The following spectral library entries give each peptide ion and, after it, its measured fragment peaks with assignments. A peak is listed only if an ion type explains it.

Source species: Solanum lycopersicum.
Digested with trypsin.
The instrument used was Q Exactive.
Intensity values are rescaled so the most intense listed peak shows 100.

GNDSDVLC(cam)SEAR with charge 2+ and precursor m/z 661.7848
172.071 18 b2
175.119 33 y1
622.260 26 y5
735.347 100 y6
834.415 33 y7
1036.472 28 y9
Probability correct: 0.99

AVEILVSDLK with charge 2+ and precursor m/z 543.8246
129.102 27 y1-H2O
130.086 6 y1-NH3
143.118 100 a2
147.113 20 y1
171.113 66 b2
199.181 6 internal IL-CO
201.122 5 internal VE-CO
215.139 19 internal EI-CO
227.175 16 internal IL
229.118 7 internal VE
243.134 8 internal EI
260.196 34 y2
300.155 23 b3
302.136 5 internal VSD
338.207 6 internal EIL-H2O
356.218 9 internal EIL
415.221 6 internal LVSD
462.257 26 y4
561.322 29 y5
674.406 31 y6
787.496 20 y7
898.527 8 y8-H2O
916.534 30 y8
Probability correct: 0.99

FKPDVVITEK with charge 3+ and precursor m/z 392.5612
120.081 58 F immonium
129.102 100 y1-H2O
130.086 43 y1-NH3
147.113 76 y1
185.092 4 internal PD-CO
185.165 13 internal VI-CO
187.144 8 internal IT-CO
197.129 17 internal IT-H2O
203.103 16 internal TE-CO
213.087 58 internal PD
213.160 4 internal VI
215.139 5 internal IT
231.097 15 internal TE
244.629 11 b4 2+
258.145 42 y2-H2O
276.156 20 y2
312.155 51 internal PDV
341.181 4 internal KPD
377.203 78 y3
411.225 4 internal PDVV
440.250 17 internal KPDV
472.277 8 y4-H2O
488.251 13 b4
490.287 54 y4
559.323 4 a5
570.293 24 b5-NH3
587.316 15 b5
589.361 14 y5
Probability correct: 0.99

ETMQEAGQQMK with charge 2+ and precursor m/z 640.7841
129.102 25 y1-H2O
130.087 15 y1-NH3
147.113 34 y1
203.102 23 a2
213.087 51 b2-H2O
231.098 31 b2
257.124 14 internal QQ
258.108 21 internal QE
260.106 37 internal MQ
278.154 23 y2
314.146 15 internal GQQ
329.147 7 internal QEA
344.127 30 b3-H2O
361.153 24 internal TMQ
385.184 8 internal AGQQ
386.168 8 internal QEAG
388.200 12 y3-H2O
389.189 19 y3-NH3
406.213 22 y3
451.214 27 y8-H2O 2+
472.187 9 b4-H2O
517.243 11 y4-NH3
574.263 11 y5-NH3
591.293 75 y5
601.227 14 b5-H2O
662.330 100 y6
773.365 24 y7-H2O
774.351 9 y7-NH3
791.371 93 y7
901.416 9 y8-H2O
902.403 68 y8-NH3
919.428 32 y8
1050.474 26 y9
Probability correct: 0.99